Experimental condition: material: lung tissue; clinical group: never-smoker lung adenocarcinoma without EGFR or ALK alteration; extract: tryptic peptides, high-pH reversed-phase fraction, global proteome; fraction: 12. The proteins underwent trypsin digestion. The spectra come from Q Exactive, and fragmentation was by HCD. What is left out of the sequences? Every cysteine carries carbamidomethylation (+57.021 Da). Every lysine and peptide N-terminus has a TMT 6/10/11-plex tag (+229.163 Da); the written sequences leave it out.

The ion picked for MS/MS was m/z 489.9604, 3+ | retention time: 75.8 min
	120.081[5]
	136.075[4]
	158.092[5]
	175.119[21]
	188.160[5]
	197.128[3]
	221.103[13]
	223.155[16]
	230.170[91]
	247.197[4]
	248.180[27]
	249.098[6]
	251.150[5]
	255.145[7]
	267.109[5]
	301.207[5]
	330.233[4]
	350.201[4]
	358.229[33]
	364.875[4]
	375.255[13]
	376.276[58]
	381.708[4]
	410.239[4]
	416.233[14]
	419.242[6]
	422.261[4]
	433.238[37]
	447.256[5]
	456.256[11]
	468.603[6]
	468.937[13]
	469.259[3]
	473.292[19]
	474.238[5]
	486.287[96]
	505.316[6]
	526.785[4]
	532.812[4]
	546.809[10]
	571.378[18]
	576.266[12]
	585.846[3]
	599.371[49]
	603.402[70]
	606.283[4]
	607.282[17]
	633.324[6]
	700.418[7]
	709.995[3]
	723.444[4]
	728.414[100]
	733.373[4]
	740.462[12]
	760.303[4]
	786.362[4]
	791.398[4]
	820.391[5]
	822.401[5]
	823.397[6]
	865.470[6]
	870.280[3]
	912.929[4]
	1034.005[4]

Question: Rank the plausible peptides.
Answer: {"QQIEHLNK": "high"}

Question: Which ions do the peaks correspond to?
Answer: 223.155: internal HL-CO; 230.170: whole tag; 249.098: internal EH-H2O; 251.150: internal HL; 267.109: internal EH; 330.233: a1; 358.229: b1; 376.276: y1; 433.238: b5^2; 469.259: b2-NH3; 473.292: y2-NH3; 486.287: b2; 546.809: b7^2; 571.378: a3; 599.371: b3; 603.402: y3; 700.418: a4; 728.414: b4; 740.462: y4; 865.470: b5

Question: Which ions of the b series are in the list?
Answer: b1, b2, b3, b4, b5 and b7.

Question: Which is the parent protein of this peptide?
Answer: UTP--glucose-1-phosphate uridylyltransferase (UGP2, Q16851), residues 144 to 151.

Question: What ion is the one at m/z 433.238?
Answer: m/z 433.238 is assigned as b5^2, that is, the first 5 residues (QQIEH), charge 2+.